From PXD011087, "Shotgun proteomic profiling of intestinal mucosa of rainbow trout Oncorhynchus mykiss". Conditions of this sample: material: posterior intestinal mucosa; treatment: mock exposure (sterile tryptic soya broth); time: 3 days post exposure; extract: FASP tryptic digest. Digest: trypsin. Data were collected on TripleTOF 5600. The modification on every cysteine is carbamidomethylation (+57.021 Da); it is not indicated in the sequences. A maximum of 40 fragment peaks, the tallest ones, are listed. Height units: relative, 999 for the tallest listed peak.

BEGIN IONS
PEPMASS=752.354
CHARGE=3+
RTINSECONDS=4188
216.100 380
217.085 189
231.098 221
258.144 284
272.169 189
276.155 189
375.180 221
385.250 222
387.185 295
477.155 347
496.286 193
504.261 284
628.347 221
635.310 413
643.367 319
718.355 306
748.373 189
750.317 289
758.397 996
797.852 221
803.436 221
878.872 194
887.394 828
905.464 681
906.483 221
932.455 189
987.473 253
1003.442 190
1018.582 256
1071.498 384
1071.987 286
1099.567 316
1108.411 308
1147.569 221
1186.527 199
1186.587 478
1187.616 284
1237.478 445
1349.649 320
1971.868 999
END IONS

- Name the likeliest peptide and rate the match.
  1. IGITNYDEYSLVHDMVEEK [0.99]

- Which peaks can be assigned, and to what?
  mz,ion
258.144,y(2)-H2O
276.155,y(2)
385.250,b(4)
387.185,y(3)-H2O
504.261,y(4)
635.310,y(5)
887.394,y(7)
1071.498,y(18) 2+
1099.567,y(9)
1186.587,y(10)
1349.649,y(11)
1971.868,y(16)

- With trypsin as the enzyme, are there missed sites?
  None were missed.

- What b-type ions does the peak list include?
  b4.

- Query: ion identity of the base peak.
  Assignment for m/z 1971.868: y(16), i.e. the last 16 residues (TNYDEYSLVHDMVEEK), charge 1+.